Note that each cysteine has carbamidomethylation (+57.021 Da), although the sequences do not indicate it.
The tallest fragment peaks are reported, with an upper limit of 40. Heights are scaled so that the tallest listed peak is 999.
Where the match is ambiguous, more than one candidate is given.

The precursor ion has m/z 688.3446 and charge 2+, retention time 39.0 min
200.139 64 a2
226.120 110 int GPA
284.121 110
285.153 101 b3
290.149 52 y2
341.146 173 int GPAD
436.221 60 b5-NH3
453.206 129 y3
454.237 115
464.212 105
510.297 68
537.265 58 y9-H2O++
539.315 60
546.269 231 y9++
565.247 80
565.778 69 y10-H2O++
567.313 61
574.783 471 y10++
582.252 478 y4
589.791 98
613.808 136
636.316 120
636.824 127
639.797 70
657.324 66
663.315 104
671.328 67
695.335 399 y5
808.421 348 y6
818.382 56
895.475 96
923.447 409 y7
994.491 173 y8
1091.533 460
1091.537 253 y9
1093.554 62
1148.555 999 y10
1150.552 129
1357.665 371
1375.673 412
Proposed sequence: NLGPADLLEYDR (99%)
Calculated monoisotopic mass: 1374.6779 Da | Bond coverage: 9 of 11 | Organism: Caulobacter vibrioides

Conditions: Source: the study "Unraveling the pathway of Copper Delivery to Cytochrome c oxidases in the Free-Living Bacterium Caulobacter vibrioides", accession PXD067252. The sample is from Caulobacter vibrioides NA1000. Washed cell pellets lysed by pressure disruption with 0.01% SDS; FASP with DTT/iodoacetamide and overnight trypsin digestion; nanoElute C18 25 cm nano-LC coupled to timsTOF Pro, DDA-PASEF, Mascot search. enzyme=trypsin. What were the spectra measured on? timsTOF Pro.